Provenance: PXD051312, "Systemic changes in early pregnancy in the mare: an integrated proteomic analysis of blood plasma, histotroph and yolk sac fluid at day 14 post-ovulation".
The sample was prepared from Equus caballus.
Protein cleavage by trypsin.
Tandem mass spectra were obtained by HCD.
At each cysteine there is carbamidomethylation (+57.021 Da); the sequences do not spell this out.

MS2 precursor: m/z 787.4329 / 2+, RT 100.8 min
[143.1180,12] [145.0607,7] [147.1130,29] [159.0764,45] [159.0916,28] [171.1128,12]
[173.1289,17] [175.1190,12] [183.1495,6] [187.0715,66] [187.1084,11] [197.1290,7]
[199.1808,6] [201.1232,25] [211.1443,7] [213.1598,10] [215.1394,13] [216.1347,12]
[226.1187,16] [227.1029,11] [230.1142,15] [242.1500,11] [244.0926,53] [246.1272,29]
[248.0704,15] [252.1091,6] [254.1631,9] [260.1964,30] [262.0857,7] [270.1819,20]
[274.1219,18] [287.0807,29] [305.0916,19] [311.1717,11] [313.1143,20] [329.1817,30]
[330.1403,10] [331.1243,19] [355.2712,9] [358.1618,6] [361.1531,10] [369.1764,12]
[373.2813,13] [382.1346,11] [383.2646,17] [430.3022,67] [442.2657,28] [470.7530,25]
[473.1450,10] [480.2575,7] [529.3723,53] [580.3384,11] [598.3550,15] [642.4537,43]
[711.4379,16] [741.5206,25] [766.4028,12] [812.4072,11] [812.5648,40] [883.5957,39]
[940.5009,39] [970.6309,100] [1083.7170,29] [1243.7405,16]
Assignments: 143.1180 AV-CO internal, 145.0607 GS internal, 147.1130 y1, 159.0764 a2, 171.1128 AV internal, 173.1289 LS-CO internal, 187.0715 b2, 201.1232 LS internal, 213.1598 VI internal, 230.1142 SAA internal, 242.1500 AAV internal, 244.0926 b3, 246.1272 CL-CO internal, 248.0704 SC internal, 260.1964 y2, 270.1819 IVG internal, 274.1219 CL internal, 287.0807 GSC-H2O internal, 305.0916 GSC internal, 313.1143 b4-H2O, 329.1817 SAAV internal, 331.1243 b4, 355.2712 y3-H2O, 361.1531 SCL internal, 373.2813 y3, 383.2646 AVIV internal, 430.3022 y4, 473.1450 b5-H2O, 529.3723 y5, 642.4537 y6, 741.5206 y7, 812.5648 y8, 883.5957 y9, 970.6309 y10, 1083.7170 y11, 1243.7405 y12
Likeliest peptide: DAGSCLSAAVIVGLLK [high]
Precursor mass error: -2.1 ppm
Explained intensity: 73%
Cleavages seen: 14 of 15
Neutral mass: 1572.851 Da